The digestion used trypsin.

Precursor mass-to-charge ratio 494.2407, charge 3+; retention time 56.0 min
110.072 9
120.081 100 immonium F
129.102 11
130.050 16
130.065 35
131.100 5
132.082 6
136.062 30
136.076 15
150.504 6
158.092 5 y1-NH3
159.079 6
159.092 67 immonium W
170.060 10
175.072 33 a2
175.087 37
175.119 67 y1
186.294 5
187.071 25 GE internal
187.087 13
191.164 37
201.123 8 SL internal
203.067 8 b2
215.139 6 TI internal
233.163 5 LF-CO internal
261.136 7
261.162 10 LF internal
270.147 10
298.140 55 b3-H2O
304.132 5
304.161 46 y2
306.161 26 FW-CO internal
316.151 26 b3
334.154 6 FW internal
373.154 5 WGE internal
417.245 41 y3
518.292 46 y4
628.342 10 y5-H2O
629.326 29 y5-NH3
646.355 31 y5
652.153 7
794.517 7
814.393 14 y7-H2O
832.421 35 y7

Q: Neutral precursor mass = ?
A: The neutral mass is 1479.700 Da, from (m/z − 1.00728) × 3.

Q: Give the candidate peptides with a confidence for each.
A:
#1 DSLFWGEQTIER: near certain, 99%

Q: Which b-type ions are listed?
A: b2 and b3.